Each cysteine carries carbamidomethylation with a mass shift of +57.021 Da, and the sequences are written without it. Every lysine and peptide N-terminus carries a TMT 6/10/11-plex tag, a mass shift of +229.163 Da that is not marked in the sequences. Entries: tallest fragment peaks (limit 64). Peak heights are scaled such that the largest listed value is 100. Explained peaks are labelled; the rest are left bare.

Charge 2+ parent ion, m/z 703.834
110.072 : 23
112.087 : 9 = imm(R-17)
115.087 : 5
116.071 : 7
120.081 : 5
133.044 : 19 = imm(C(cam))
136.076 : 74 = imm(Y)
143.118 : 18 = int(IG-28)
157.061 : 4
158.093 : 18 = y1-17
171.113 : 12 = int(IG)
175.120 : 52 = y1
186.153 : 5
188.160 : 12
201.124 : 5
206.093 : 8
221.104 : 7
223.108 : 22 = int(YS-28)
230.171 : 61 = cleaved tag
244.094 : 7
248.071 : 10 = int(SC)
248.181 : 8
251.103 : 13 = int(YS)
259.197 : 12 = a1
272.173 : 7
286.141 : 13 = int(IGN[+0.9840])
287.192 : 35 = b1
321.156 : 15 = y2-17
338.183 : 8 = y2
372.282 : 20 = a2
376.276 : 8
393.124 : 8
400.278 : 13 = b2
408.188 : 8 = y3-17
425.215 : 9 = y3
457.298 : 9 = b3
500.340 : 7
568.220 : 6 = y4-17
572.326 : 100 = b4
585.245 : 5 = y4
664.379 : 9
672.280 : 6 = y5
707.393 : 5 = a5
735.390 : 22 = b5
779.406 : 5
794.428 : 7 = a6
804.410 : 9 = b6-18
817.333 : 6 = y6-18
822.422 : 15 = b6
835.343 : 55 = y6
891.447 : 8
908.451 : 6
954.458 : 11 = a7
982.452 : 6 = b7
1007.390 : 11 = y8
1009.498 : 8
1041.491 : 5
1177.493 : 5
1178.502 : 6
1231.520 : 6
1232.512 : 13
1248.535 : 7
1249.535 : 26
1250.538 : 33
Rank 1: GIGN[+0.9840]YSCSYR - 0.99
Calculated mass: 1405.6499 Da
Share of listed intensity explained: 73%
Bonds covered: 9 of 9
From protein: Immunoglobulin superfamily member 1 (Igsf1, Q7TQA1)
Location: 1201-1210
Species: Mus musculus

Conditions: Organism(s): Mus musculus.